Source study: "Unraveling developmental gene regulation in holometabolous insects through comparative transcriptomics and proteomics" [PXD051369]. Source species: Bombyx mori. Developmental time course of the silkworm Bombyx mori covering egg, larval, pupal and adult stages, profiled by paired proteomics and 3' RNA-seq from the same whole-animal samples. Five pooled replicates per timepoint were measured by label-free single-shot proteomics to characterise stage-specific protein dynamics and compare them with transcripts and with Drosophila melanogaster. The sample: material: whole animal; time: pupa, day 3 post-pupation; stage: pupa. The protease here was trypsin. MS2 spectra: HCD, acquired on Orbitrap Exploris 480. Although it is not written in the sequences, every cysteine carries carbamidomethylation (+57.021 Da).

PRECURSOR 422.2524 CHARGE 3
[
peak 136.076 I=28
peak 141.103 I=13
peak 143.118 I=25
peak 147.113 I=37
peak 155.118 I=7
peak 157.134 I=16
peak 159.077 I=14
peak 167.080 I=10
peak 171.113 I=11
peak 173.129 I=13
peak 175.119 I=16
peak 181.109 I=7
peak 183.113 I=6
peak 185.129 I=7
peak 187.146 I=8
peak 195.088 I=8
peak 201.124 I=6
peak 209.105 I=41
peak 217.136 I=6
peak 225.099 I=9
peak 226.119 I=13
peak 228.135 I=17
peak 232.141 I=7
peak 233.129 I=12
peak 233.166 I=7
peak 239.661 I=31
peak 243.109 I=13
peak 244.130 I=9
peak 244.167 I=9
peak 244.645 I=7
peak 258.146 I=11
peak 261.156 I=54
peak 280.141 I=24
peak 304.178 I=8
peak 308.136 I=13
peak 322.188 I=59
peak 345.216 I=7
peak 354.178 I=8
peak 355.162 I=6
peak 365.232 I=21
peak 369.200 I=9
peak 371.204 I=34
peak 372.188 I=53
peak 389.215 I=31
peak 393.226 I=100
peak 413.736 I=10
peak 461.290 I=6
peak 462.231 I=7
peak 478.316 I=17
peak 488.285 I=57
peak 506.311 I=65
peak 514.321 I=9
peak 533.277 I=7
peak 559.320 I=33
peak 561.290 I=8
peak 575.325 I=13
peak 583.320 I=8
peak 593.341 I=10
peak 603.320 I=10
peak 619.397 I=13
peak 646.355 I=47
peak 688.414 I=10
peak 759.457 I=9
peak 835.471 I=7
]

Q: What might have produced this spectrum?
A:
* IAHAILSAVQNK [99%]

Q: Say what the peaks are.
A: y1 147.11, y2 261.16, y3 389.22, y4 488.29, y4 2+ 244.65, y5 559.32, y6 646.36, b2 185.13, b3 322.19, b4 393.23, b5 506.31, b6 619.40, y2-NH3 244.13, y3-H2O 371.20, y3-NH3 372.19, b3-H2O 304.18, b7-H2O 688.41, b8-H2O 759.46, a2 157.13, a4 365.23, a5 478.32, AV-CO internal 143.12, SA internal 159.08, AV internal 171.11, LS-CO internal 173.13, AH-CO internal 181.11, LS-H2O internal 183.11, LS internal 201.12, AH internal 209.11, VQ internal 228.14, QN internal 243.11, SAV internal 258.15, AHA internal 280.14

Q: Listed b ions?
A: b2, b3, b4, b5 and b6.

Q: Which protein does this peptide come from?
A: N-acetylneuraminate lyase (A0A8R2AK68), residues 390 to 401; the same sequence is also encoded elsewhere (other genes: 1).